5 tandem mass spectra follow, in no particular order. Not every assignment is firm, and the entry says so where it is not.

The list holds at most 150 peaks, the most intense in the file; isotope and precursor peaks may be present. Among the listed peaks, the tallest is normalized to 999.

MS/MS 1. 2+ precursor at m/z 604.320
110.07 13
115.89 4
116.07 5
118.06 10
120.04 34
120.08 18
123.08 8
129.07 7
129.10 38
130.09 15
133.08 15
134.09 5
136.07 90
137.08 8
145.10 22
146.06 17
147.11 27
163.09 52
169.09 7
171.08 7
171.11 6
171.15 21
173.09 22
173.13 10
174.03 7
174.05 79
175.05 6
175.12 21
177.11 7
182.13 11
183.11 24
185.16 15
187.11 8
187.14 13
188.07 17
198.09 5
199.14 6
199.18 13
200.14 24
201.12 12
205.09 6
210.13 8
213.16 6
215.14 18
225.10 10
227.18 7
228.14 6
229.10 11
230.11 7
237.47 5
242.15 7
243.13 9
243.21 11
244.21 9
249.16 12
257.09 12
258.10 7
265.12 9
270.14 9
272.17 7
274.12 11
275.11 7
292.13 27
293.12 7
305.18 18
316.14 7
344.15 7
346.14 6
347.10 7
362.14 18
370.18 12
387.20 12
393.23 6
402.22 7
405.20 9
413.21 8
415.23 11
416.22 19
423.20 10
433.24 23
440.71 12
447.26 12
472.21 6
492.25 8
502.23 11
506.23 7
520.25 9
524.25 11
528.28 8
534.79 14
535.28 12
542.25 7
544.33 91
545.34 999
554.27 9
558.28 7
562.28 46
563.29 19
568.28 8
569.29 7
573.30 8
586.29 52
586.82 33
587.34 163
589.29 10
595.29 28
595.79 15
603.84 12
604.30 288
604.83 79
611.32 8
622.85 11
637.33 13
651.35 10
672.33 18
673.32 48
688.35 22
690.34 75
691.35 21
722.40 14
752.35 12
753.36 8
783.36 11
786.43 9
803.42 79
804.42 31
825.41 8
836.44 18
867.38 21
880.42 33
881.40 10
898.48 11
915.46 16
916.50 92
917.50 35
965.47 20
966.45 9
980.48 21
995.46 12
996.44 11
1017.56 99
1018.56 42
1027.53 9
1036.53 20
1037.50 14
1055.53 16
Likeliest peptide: KVLDDLTM[+15.9949]TR
Reliability: 0.90
Modified residues: oxidation on M8
Theoretical neutral mass: 1206.6278 Da
Source protein: Keratin, type I cytoskeletal 24 (KRT24, Q2M2I5)
Identified fragments: 175.12 y1 | 423.20 y3 | 506.23 y4-H2O | 524.25 y4 | 554.27 b5-NH3 | 637.33 y5 | 752.35 y6 | 753.36 y6 isotope | 867.38 y7 | 915.46 b8-NH3 | 980.48 y8

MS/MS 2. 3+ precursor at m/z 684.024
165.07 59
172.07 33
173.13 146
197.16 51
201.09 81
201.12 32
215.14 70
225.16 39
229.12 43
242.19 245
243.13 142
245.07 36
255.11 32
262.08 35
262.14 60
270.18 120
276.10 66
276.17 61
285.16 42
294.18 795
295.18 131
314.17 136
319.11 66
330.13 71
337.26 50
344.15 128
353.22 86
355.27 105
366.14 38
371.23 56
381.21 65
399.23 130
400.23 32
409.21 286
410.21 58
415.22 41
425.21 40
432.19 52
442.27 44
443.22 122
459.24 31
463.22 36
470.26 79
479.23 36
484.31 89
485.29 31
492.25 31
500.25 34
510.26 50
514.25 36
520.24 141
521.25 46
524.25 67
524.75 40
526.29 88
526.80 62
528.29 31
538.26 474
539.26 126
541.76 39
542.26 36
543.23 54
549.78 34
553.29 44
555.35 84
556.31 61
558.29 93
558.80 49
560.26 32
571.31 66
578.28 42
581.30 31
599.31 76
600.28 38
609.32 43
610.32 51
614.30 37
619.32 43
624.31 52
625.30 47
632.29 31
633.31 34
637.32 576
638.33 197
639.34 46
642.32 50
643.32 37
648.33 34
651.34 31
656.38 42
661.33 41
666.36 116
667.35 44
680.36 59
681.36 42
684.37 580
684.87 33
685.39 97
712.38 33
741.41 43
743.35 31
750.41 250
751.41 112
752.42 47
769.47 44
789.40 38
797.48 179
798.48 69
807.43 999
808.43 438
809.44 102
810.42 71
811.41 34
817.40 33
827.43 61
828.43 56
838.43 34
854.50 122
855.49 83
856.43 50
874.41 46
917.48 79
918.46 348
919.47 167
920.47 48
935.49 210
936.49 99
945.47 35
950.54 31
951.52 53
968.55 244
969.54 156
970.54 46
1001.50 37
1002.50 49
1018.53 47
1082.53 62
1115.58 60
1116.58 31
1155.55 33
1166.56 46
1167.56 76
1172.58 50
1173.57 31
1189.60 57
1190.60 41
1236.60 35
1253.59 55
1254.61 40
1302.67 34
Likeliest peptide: LKLEAELGNM[+15.9949]QGLVEDFK
Reliability: 0.99
Modified residues: oxidation on M10
Theoretical neutral mass: 2049.0452 Da
Source protein: Keratin, type II cytoskeletal 8 (KRT8, P05787)
Identified fragments: 172.07 internal GN | 201.09 internal EA | 201.12 internal VE-CO | 215.14 internal LE-CO | 225.16 b2-NH3 | 229.12 internal VE | 242.19 b2 | 243.13 internal LE | 262.08 internal NM[+15.9949] | 270.18 internal GLV | 276.10 internal M[+15.9949]Q | 276.17 y2-H2O | 285.16 internal LGN | 294.18 y2 | 295.18 y2 isotope | 314.17 internal LEA | 319.11 internal GNM[+15.9949] | 330.13 internal EAE | 337.26 b3-H2O | 344.15 internal VED | 355.27 b3 | 399.23 internal GLVE | 400.23 internal GLVE isotope | 409.21 y3 | 410.21 y3 isotope | 432.19 internal LGNM[+15.9949] | 442.27 internal KLEA | 443.22 internal LEAE | 459.24 y8-H2O++ | 484.31 b4 | 520.24 y4-H2O | 521.25 y4-H2O isotope | 538.26 y4 | 539.26 y4 isotope | 541.76 y9++ | 542.26 y9++ isotope | 549.78 b10-NH3++ | 555.35 b5 | 558.29 b10++ | 558.80 b10++ isotope | 619.32 y5-H2O | 637.32 y5 | 638.33 y5 isotope | 639.34 y5 2nd isotope | 642.32 b12-NH3++ | 750.41 y6 | 751.41 y6 isotope | 752.42 y6 2nd isotope | 797.48 b7 | 798.48 b7 isotope | 807.43 y7 | 808.43 y7 isotope | 809.44 y7 2nd isotope | 854.50 b8 | 917.48 y8-H2O | 918.46 y8-NH3 | 919.47 y8-NH3 isotope | 920.47 y8-NH3 2nd isotope | 935.49 y8 | 936.49 y8 isotope | 950.54 b9-H2O | 951.52 b9-NH3 | 968.55 b9 | 969.54 b9 isotope | 1018.53 y9-CH4SO | 1082.53 y9 | 1115.58 b10 | 1116.58 b10 isotope | 1253.59 y11 | 1302.67 y12-CH4SO

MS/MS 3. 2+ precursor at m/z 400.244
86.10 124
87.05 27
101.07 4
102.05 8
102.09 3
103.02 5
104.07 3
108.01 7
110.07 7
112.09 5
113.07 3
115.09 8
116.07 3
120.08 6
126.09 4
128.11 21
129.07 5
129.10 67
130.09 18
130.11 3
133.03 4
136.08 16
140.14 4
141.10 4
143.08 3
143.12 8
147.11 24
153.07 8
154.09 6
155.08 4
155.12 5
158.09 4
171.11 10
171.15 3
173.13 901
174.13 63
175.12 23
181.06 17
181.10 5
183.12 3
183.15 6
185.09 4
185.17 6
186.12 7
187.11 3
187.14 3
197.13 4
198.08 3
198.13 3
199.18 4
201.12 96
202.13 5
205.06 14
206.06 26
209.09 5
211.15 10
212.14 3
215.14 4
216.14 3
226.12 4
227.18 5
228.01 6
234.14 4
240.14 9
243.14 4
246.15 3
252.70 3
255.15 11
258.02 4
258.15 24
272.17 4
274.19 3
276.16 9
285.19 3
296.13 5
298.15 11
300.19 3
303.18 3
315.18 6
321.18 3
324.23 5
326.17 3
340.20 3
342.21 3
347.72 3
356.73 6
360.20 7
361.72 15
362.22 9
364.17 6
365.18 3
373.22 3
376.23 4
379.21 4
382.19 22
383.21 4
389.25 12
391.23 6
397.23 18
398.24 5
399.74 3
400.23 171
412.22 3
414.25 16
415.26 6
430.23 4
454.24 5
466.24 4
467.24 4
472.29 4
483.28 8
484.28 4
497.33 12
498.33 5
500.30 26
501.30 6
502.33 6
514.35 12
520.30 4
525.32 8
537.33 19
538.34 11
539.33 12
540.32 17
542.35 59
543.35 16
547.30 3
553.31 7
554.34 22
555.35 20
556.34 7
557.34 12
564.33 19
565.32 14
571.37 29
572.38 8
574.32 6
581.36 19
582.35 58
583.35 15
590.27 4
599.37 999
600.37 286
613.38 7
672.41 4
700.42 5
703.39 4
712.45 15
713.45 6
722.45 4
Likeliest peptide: SLKAPGAR
Reliability: 0.45
Runners-up: something unlisted (prob. 0.55)
Identified fragments: 86.10 immonium L/I | 112.09 immonium R-NH3 | 155.08 internal PG | 158.09 y1-NH3 | 173.13 a2 | 174.13 a2 isotope | 175.12 y1 | 183.12 b2-H2O | 201.12 b2 | 202.13 b2 isotope | 226.12 internal APG | 246.15 y2 | 303.18 y3 | 356.73 y7++ | 391.23 precursor-H2O++ | 454.24 y5-NH3 | 582.35 y6-NH3 | 583.35 y6-NH3 isotope | 599.37 y6 | 600.37 y6 isotope | 712.45 y7 | 713.45 y7 isotope

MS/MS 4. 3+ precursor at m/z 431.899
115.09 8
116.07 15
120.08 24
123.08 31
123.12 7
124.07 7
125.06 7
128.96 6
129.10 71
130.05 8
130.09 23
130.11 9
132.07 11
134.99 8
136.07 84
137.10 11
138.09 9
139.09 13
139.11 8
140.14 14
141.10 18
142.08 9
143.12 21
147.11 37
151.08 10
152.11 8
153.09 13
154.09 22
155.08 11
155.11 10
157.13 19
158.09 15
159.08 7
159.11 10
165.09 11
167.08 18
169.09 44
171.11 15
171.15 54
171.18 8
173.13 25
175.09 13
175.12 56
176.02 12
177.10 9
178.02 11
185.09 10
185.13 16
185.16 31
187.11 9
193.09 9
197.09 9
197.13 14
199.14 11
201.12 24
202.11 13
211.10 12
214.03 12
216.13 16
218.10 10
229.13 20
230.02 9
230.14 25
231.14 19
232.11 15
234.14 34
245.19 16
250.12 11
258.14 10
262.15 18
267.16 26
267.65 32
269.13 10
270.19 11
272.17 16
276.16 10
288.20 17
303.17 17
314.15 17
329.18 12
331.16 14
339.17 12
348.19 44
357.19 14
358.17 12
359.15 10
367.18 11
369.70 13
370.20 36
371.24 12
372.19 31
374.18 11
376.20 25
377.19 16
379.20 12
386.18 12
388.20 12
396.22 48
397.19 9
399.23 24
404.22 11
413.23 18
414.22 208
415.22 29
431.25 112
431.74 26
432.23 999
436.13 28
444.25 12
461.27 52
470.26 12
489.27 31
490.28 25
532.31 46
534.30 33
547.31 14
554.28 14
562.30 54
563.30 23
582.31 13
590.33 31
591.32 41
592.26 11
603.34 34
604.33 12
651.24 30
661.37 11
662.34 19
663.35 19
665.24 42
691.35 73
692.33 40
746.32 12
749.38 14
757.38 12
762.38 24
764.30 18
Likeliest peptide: LREYEAALNSK
Reliability: 0.99
Modified residues: none
Theoretical neutral mass: 1292.6725 Da
Source protein: Lamin-B1 (LMNB1, P20700)
Identified fragments: 129.10 y1-H2O | 130.09 y1-NH3 | 130.11 y1-H2O isotope | 136.07 immonium Y | 147.11 y1 | 234.14 y2 | 258.14 y5-NH3++ | 270.19 b2 | 331.16 y3-NH3 | 348.19 y3 | 371.24 a3 | 399.23 b3 | 444.25 y4-NH3 | 461.27 y4 | 532.31 y5 | 534.30 a4 | 562.30 b4 | 563.30 b4 isotope | 603.34 y6 | 663.35 a5 | 691.35 b5 | 762.38 b6

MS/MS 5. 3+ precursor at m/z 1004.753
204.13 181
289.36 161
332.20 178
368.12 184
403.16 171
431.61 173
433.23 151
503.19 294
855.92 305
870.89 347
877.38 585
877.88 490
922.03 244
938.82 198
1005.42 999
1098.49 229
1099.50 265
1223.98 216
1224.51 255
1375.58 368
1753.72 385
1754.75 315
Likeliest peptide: SGGNSYGSGGASYNPGSHGGYGGGSGGGSSYQGK
Reliability: 0.60
Runners-up: something unlisted (prob. 0.40)
Identified fragments: 204.13 y2 | 332.20 y3 | 403.16 b5 | 877.38 y20++ | 877.88 y20++ isotope | 1098.49 y13 | 1375.58 y16 | 1753.72 y20

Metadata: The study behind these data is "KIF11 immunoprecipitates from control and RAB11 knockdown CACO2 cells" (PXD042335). Species of origin: Homo sapiens. Conditions of this sample: strain: Caco2; material: cell lysate immunoprecipitate. Protease for the digest: trypsin. Data were collected with HCD fragmentation on Q Exactive HF.